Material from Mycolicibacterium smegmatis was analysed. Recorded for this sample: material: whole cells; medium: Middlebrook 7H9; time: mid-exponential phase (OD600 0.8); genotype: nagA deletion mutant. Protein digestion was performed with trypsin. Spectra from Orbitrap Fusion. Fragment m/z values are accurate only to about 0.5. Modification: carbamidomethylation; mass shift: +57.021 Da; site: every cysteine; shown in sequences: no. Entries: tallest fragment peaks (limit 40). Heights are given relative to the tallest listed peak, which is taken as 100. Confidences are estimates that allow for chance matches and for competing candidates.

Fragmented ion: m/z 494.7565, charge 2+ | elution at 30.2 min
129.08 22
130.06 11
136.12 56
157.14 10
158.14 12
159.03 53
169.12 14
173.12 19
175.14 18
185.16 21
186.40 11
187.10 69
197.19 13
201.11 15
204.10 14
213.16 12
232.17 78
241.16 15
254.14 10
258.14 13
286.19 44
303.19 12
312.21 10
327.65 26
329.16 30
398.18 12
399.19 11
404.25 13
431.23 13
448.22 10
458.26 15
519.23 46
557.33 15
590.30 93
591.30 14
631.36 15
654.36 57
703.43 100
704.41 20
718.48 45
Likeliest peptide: DAVLAATDGR
Assignment confidence: firm
Molecular formula: C40H69N13O16
Calculated mass: 987.4985 Da
From protein: Oxidoreductase, zinc-binding dehydrogenase family protein (MSMEG_0097, A0QNM5)
Protein's organism: Mycolicibacterium smegmatis
Order taken from the database: D1-A2, T7-D8
Matched peaks:
129.08 22 ?
130.06 11 ?
136.12 56 ?
157.14 10 y1-H2O
158.14 12 y1-NH3
159.03 53 a2
169.12 14 b2-H2O
173.12 19 ?
175.14 18 y1
185.16 21 ?
186.40 11 ?
187.10 69 b2
197.19 13 ?
201.11 15 ?
204.10 14 ?
213.16 12 ?
232.17 78 y2
241.16 15 ?
254.14 10 ?
258.14 13 a3
286.19 44 b3
303.19 12 ?
312.21 10 ?
327.65 26 ?
329.16 30 y3-H2O
398.18 12 ?
399.19 11 ?
404.25 13 ?
431.23 13 y4-NH3
448.22 10 y4
458.26 15 ?
519.23 46 y5
557.33 15 ?
590.30 93 y6
591.30 14 y6 isotope
631.36 15 ?
654.36 57 ?
703.43 100 y7
704.41 20 y7 isotope
718.48 45 ?